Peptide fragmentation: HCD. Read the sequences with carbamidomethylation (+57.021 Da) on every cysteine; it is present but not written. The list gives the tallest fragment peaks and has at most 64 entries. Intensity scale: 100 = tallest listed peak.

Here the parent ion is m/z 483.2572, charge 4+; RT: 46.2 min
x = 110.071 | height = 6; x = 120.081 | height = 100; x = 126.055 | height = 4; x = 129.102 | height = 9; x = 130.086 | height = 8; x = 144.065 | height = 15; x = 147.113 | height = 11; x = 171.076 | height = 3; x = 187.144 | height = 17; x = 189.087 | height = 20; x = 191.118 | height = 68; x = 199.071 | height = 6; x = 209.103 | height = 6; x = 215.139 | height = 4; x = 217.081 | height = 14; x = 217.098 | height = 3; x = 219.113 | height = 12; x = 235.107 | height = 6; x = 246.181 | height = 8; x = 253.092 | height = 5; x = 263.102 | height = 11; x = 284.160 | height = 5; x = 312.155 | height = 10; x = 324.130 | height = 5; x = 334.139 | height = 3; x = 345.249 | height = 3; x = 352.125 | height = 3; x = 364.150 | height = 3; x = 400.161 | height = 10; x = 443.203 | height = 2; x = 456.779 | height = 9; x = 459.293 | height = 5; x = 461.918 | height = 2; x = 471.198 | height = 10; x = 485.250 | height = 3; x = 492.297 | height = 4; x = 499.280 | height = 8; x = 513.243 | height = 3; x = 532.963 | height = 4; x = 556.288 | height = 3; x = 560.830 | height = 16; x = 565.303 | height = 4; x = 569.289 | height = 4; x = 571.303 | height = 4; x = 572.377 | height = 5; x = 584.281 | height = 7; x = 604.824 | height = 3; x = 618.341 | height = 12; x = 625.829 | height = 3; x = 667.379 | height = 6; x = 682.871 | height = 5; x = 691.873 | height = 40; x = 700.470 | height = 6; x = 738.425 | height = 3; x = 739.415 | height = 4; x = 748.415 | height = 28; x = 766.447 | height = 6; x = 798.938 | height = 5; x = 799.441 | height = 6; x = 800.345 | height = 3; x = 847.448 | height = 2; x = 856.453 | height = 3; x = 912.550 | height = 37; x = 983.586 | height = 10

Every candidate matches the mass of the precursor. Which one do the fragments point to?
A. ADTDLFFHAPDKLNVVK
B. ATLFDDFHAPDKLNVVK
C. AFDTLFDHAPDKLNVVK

Best fit: C

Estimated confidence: 99%
What each peak is: 147.113 is y(1), 246.181 is y(2), 345.249 is y(3), 459.293 is y(4), 572.377 is y(5), 700.470 is y(6), 912.550 is y(8), 456.779 is y(8) 2+, 983.586 is y(9), 492.297 is y(9) 2+, 560.830 is y(10) 2+, 618.341 is y(11) 2+, 691.873 is y(12) 2+, 748.415 is y(13) 2+, 499.280 is y(13) 3+, 798.938 is y(14) 2+, 532.963 is y(14) 3+, 856.453 is y(15) 2+, 571.303 is y(15) 3+, 219.113 is b(2), 334.139 is b(3), 129.102 is y(1)-H2O, 130.086 is y(1)-NH3, 682.871 is y(12)-H2O 2+, 739.415 is y(13)-H2O 2+, 847.448 is y(15)-H2O 2+, 191.118 is a(2), 187.144 is internal TL-CO, 189.087 is internal DT-CO, 199.071 is internal DT-H2O, 209.103 is internal HA, 215.139 is internal TL, 217.081 is internal DT, 235.107 is internal FD-CO, 253.092 is internal DH, 263.102 is internal FD, 324.130 is internal DHA, 364.150 is internal FDT, 400.161 is internal FDH, 471.198 is internal FDHA, 513.243 is internal LFDH, 667.379 is internal PDKLNV, 110.071 is immonium H, 120.081 is immonium F, 799.441 is y(14) 2+ iso1